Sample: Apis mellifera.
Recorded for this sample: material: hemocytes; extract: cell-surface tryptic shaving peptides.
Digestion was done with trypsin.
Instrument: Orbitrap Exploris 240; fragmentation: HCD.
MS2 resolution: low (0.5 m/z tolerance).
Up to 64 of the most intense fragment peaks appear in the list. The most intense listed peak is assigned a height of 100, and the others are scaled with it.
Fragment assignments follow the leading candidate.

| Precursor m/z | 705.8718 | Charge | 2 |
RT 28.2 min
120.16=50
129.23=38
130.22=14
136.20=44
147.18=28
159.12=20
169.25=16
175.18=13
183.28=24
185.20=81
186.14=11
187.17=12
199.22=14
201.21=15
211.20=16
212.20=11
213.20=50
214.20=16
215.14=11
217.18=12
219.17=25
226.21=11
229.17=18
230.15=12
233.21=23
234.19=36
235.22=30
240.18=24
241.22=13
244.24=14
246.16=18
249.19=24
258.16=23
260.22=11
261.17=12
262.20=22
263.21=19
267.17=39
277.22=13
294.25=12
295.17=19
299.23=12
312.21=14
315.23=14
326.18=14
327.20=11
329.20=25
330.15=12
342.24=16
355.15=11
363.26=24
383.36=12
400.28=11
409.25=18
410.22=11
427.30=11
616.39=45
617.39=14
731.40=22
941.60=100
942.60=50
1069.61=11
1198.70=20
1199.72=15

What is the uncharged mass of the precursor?
Taking the proton mass 1.00728 off the m/z and then multiplying by 2 gives 1409.729 Da.

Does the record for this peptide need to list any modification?
No, there is none to report.

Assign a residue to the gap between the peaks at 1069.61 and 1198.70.
A gap of 129.09 fits glutamate (E), residue mass 129.04.

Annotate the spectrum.
175.18 -> y1 +R, 329.20 -> y3 +GP, 616.39 -> y5 +TW, 731.40 -> y6 +D, 941.60 -> y8 +PI, 1069.61 -> y9 +Q, 1198.70 -> y10 +E, 213.20 -> b2 +IV, 342.24 -> b3 +E, 312.21 -> y3-NH3, 185.20 -> a2, 159.12 -> imm. W, 617.39 -> y5 13C, 942.60 -> y8 13C, 1199.72 -> y10 13C

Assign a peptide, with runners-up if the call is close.
IVEQPIDTWGPR
Conf.: 0.99
Other possibilities: -